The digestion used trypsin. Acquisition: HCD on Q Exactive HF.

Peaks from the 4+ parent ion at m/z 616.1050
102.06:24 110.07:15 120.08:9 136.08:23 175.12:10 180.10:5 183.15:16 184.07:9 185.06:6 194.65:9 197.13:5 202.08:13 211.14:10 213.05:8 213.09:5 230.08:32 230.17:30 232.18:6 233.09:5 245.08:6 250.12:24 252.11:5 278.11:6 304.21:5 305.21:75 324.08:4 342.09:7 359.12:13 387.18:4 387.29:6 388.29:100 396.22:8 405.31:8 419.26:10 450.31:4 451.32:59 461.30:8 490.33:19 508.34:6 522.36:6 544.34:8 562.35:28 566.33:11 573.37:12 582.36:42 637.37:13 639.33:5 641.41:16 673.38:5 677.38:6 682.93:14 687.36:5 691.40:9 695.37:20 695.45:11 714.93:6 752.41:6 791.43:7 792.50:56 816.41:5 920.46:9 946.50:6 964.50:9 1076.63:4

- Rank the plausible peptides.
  {"NDEK[TMTpro]ELM[Oxidation]GK[TMTpro]PLMK[TMTpro]": "99%"}

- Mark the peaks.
  451.32 y1 | 582.36 y2 | 695.45 y3 | 792.50 y4 | 641.41 y6++ | 714.93 y7++ | 230.08 b2 | 359.12 b3 | 791.43 b4 | 396.22 b4++ | 920.46 b5 | 682.93 y7-CH4SO++ | 213.05 b2-NH3 | 342.09 b3-NH3 | 202.08 a2 | 637.37 M[Oxidation]GK[TMTpro] internal | 673.38 EK[TMTpro]E-H2O internal | 677.38 DEK[TMTpro] internal | 691.40 EK[TMTpro]E internal | 102.06 imm. E | 305.21 tag ion

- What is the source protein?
  Elongation factor 2 (LOS1, Q9ASR1), residues 307 to 319.